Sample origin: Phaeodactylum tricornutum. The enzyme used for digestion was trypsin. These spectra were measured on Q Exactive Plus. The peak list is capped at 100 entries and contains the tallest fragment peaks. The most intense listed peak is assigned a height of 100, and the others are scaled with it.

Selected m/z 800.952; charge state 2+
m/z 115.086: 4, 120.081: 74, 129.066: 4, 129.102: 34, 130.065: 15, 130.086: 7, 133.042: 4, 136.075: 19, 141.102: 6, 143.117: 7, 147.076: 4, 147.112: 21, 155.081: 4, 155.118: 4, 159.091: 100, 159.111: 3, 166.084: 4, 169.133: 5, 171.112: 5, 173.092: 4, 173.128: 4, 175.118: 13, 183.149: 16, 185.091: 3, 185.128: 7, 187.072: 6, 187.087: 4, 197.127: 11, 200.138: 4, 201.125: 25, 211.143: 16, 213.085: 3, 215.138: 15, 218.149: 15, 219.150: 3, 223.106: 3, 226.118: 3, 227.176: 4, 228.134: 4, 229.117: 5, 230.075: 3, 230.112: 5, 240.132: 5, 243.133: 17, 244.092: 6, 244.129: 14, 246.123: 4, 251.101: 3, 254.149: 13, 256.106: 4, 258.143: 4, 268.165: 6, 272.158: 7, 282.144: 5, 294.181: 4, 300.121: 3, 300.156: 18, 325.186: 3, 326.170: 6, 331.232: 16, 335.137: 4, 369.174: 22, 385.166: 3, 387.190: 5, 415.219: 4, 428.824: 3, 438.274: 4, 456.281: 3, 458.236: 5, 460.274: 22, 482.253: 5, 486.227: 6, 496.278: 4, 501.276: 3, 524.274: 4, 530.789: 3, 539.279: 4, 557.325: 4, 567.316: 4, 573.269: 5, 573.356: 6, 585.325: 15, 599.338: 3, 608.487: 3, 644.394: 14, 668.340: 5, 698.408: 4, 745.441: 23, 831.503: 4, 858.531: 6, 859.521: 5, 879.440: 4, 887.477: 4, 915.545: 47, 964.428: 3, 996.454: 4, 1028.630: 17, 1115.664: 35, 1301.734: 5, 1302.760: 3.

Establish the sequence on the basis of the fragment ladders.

Since the precursor at m/z 800.952 has charge 2+, its neutral mass is 1599.889 Da.

y ladder (C-terminus first), start = water + proton (19.018):
y1 147.112: +128.094 = K
y2 218.149: +71.037 = A
y3 331.232: +113.083 = L/I
y4 460.274: +129.042 = E
y5 573.356: +113.082 = L/I
y6 644.394: +71.038 = A
y7 745.441: +101.047 = T
y8 858.531: +113.090 = L/I
y9 915.545: +57.014 = G
y10 1028.630: +113.085 = L/I
y11 1115.664: +87.034 = S
y12 1301.734: +186.070 = W
From the final y ion to the whole peptide (MH+): 299.16 = possibly L/I + W (order not shown)

b ladder from the N-terminus, baseline proton = 1.007:
b 187.072: +186.065 = possibly W, or A + D, or E + G (order not shown)
b 300.156: +113.084 = L/I
b 486.227: +186.071 = W
b 573.269: +87.042 = S

That gives [186.065]LWSLGLTALELAK; these steps do not settle the rest. Read L as L or I.

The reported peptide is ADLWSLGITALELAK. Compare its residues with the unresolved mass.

186.065 Da is AD, whose residues add up to 186.064.
Calculated mass 1599.887 Da; observed 1599.889 Da.

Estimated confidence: near certain, 99%
Ion assignments:
  129.102 y1-H2O
  130.086 y1-NH3
  143.117 internal-LG-CO
  147.112 y1
  155.081 internal-TA-H2O
  159.091 immonium W
  171.112 internal-LG
  173.092 internal-TA
  185.128 internal-AL
  187.072 b2
  197.127 internal-IT-H2O
  200.138 y2-H2O
  201.125 y2-NH3
  215.138 internal-IT
  218.149 y2
  229.117 internal-DL
  240.132 internal-SLG-H2O
  243.133 internal-LE
  258.143 internal-SLG
  272.158 a3
  282.144 b3-H2O
  300.156 b3
  331.232 y3
  415.219 internal-TALE
  458.236 a4
  460.274 y4
  486.227 b4
  573.269 b5
  573.356 y5
  644.394 y6
  668.340 b6-H2O
  745.441 y7
  858.531 y8
  915.545 y9
  1028.630 y10
  1115.664 y11
  1301.734 y12